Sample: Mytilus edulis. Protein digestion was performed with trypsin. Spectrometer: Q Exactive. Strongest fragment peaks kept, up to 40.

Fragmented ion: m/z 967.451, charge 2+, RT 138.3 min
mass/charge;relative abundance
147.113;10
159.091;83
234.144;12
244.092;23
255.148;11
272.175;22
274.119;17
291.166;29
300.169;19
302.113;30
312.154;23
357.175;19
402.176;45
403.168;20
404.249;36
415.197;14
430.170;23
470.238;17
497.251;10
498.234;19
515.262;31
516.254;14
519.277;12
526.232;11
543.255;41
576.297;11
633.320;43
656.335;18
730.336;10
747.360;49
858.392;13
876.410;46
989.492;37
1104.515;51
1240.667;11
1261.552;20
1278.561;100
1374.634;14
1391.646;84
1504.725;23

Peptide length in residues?
The peptide is 18 residues long.

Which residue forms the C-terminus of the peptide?
That is lysine (K).

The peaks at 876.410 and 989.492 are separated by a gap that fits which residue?
They sit 113.082 apart, and that matches leucine or isoleucine (L/I) (residue mass 113.084).

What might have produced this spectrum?
GADWLLC[Propionamide]DIENGGDLGSK [90%]

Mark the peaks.
y1 147.113; imm. W 159.091; y2 234.144; b3 244.092; WL-CO internal 272.175; DW-CO internal 274.119; y3 291.166; WL internal 300.169; DW internal 302.113; IEN internal 357.175; a4 402.176; y4 404.249; DWL internal 415.197; b4 430.170; a5 515.262; y5 519.277; b5 543.255; y6 576.297; y7 633.320; b6 656.335; y8-NH3 730.336; y8 747.360; y9-H2O 858.392; y9 876.410; y10 989.492; y11 1104.515; y12 1278.561; y13 1391.646; y14 1504.725